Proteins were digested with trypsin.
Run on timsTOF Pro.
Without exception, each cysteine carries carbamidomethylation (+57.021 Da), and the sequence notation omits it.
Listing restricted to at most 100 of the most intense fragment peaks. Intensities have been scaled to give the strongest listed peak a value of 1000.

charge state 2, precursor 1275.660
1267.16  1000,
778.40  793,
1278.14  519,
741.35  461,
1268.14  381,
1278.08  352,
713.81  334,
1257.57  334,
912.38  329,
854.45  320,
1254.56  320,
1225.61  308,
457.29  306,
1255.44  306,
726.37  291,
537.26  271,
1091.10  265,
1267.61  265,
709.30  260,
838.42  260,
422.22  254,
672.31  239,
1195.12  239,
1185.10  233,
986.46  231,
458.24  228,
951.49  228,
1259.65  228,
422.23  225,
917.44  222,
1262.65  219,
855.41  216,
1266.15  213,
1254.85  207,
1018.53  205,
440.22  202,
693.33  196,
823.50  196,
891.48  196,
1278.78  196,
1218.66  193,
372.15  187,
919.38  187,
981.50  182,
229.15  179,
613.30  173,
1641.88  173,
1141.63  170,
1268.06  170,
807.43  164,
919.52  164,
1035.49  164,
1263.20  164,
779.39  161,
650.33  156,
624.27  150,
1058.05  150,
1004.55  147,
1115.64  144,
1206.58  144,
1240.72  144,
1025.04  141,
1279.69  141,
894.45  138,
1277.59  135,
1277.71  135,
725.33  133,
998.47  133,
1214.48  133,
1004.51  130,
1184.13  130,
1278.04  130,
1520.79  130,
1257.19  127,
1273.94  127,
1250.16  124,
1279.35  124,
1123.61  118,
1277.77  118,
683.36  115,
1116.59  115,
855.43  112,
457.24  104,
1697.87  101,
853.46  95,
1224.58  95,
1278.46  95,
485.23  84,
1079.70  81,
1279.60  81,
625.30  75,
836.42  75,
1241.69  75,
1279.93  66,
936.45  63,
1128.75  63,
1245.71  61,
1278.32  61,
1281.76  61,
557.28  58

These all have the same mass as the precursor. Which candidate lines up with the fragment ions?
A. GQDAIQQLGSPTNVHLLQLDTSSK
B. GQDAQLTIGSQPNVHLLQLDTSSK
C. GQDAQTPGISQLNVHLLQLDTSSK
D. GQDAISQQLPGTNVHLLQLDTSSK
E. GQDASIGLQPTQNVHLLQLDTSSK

GQDAIQQLGSPTNVHLLQLDTSSK, listed as A. Totals of matched b and y ions: 13 for A, 9 for B, 8 for C, 9 for D and 8 for E.

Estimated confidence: confident, 99%
Fragment matches: [(1267.16, "precursor-NH3^2"), (778.40, "y7"), (741.35, "b7"), (854.45, "b8"), (537.26, "y5"), (422.23, "y4"), (891.48, "y8"), (372.15, "b4"), (613.30, "b6"), (1141.63, "y10"), (650.33, "y6"), (1004.55, "y9"), (1025.04, "y19-NH3^2"), (894.45, "b9-NH3"), (998.47, "b10"), (1123.61, "y10-H2O"), (1116.59, "y21-H2O^2"), (457.24, "a5"), (485.23, "b5"), (836.42, "b8-H2O")]